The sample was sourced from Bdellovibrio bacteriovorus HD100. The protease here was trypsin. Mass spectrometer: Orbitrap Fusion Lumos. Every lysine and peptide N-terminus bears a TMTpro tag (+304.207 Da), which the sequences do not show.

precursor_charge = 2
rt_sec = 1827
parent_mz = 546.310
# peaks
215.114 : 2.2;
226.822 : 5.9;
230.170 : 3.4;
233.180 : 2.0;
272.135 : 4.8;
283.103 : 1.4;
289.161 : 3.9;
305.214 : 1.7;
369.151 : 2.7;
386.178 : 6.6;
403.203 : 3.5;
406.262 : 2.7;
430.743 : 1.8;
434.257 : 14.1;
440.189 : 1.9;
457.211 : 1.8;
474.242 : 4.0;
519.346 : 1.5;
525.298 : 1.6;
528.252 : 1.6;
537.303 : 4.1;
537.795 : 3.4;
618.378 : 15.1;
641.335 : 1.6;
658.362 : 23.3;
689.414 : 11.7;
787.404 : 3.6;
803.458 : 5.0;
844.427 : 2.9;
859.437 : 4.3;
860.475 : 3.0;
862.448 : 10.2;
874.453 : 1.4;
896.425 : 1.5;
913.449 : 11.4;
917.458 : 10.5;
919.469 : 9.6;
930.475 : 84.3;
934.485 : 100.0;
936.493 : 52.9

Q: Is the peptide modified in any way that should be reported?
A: No, none to report.

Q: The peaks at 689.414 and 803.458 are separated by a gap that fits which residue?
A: The difference is 114.044, which corresponds to asparagine (N), residue mass 114.043.

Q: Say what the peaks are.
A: 289.161 [y3] | 403.203 [y4] | 474.242 [y5] | 658.362 [y7] | 434.257 [b1] | 618.378 [b3] | 689.414 [b4] | 803.458 [b5] | 860.475 [b6] | 215.114 [y2-17] | 272.135 [y3-17] | 386.178 [y4-17] | 457.211 [y5-17] | 528.252 [y6-17] | 641.335 [y7-17] | 406.262 [a1] | 519.346 [a2] | 537.303 [precursor-18^2] | 537.795 [precursor-17^2] | 305.214 [tag ion]

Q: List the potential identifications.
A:
* EIAANGGR, probability 0.99

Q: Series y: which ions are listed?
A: y3, y4, y5 and y7.

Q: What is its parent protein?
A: Small ribosomal subunit protein uS2 (rpsB, Q6MGY6), residues 59 to 66.

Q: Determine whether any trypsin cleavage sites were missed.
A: Missed sites: 0.